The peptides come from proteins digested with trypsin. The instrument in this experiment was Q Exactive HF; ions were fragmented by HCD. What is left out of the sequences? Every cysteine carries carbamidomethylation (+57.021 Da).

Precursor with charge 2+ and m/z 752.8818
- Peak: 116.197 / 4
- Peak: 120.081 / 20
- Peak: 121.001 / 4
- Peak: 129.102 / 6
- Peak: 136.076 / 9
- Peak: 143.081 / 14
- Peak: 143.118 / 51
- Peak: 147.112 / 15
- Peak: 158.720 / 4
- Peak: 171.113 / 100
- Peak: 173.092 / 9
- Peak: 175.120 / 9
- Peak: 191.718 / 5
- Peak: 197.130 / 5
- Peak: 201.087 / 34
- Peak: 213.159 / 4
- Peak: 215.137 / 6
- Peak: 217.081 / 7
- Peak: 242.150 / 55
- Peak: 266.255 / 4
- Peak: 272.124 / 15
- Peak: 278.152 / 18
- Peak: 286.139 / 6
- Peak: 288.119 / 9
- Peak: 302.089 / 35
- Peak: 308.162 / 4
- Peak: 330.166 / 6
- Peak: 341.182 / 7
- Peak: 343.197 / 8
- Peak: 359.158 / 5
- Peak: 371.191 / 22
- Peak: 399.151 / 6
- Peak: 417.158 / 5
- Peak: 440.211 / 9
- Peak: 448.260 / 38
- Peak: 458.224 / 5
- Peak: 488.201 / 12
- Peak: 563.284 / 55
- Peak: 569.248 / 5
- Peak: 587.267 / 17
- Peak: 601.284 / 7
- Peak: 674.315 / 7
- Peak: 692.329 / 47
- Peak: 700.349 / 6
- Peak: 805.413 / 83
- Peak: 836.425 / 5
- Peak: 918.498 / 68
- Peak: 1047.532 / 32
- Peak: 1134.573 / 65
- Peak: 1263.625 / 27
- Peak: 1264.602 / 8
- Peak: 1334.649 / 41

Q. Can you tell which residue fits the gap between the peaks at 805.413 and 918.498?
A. Delta = 113.085; match: leucine or isoleucine (L/I) (residue mass 113.084).

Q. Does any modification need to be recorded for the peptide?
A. Yes, this peptide has deamidation on N10.

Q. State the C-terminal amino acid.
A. K, that is, lysine.

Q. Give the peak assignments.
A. 147.112 -> y1 +K; 278.152 -> y2 +M; 448.260 -> y4 +GL; 563.284 -> y5 +N[+0.9840]; 692.329 -> y6 +E; 805.413 -> y7 +L; 918.498 -> y8 +I; 1047.532 -> y9 +E; 1134.573 -> y10 +S; 1263.625 -> y11 +E; 1334.649 -> y12 +A; 171.113 -> b2 +VA; 242.150 -> b3 +A; 371.191 -> b4 +E; 458.224 -> b5 +S; 587.267 -> b6 +E; 700.349 -> b7 +I; 129.102 -> y1-H2O; 674.315 -> y6-H2O; 440.211 -> b5-H2O; 143.118 -> a2; 343.197 -> a4; 143.081 -> int. AA; 173.092 -> int. AE-CO; 201.087 -> int. AE; 217.081 -> int. ES; 272.124 -> int. AAE; 286.139 -> int. N[+0.9840]GL; 288.119 -> int. AES; 330.166 -> int. SEI; 359.158 -> int. AAES; 417.158 -> int. AESE

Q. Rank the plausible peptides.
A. VAAESEILEN[+0.9840]GLMK
Certainty: 99%

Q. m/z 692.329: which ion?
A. What appears at m/z 692.329 is y6, namely the last 6 residues (ENGLMK), charge 1+.

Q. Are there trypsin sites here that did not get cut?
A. It has none.

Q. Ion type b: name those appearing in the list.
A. b2, b3, b4, b5, b6 and b7.